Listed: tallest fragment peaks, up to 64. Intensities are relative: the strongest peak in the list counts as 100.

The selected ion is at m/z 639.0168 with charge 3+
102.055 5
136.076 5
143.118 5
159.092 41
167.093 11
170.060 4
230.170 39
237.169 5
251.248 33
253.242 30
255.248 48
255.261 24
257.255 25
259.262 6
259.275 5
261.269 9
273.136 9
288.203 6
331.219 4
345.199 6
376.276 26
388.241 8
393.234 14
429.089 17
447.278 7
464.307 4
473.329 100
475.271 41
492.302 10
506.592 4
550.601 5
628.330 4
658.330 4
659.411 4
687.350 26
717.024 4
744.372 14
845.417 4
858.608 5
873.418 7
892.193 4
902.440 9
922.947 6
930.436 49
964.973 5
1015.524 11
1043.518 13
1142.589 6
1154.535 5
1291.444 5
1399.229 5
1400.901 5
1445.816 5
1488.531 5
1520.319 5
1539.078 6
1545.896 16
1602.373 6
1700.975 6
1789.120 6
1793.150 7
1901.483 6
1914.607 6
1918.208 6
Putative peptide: (+229.16)-TGSPN(+0.98)GEGLVNWPK(+229.16)
Conf.: 98%
Mods: a TMT 6/10/11-plex tag on the N-terminus, deamidation on N5 and a TMT 6/10/11-plex tag on K14 | Elemental formula: C80[13C]8H137N19[15N]2O26 | Calculated monoisotopic mass: 1914.0253 Da | Error: +1.7 ppm | Bond coverage: 12 of 13
Labelled peaks:
102.055 5 Imm-E
136.076 5 ?
143.118 5 ?
159.092 41 Imm-W
167.093 11 ?
170.060 4 ?
230.170 39 intact tag
237.169 5 y2++
251.248 33 ?
253.242 30 ?
255.248 48 ?
255.261 24 ?
257.255 25 ?
259.262 6 ?
259.275 5 ?
261.269 9 ?
273.136 9 ?
288.203 6 ?
331.219 4 b1+
345.199 6 ?
376.276 26 y1+
388.241 8 b2+
393.234 14 ?
429.089 17 ?
447.278 7 a3+
464.307 4 ?
473.329 100 y2+
475.271 41 b3+
492.302 10 ?
506.592 4 ?
550.601 5 ?
628.330 4 ?
658.330 4 ?
659.411 4 y3+
687.350 26 b5+
717.024 4 ?
744.372 14 b6+
845.417 4 a7+
858.608 5 ?
873.418 7 b7+
892.193 4 ?
902.440 9 a8+
922.947 6 ?
930.436 49 b8+
964.973 5 ?
1015.524 11 a9+
1043.518 13 b9+
1142.589 6 b10+
1154.535 5 ?
1291.444 5 ?
1399.229 5 ?
1400.901 5 ?
1445.816 5 ?
1488.531 5 ?
1520.319 5 ?
1539.078 6 ?
1545.896 16 ?
1602.373 6 ?
1700.975 6 ?
1789.120 6 ?
1793.150 7 ?
1901.483 6 ?
1914.607 6 ?
1918.208 6 ?

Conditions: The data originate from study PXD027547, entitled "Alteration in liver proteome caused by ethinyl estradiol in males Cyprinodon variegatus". Source organism: Cyprinodon variegatus. Liver proteins extracted in urea/thiourea/CHAPS by sonication, acetone precipitated, trypsin digested, TMT10-plex labelled, pooled, high-pH reversed-phase fractionated into 8 fractions; nanoLC (EASY-nLC) ESI-MS/MS on LTQ Orbitrap Elite. Conditions of this sample: run type: fraction series; material: liver; sex: male; TMT mix: 5 ethinyl estradiol 100 ng/L pools and 5 solvent control (DMSO) pools; time: 7 days exposure. The proteins had been digested by trypsin. Recorded on LTQ Orbitrap Elite.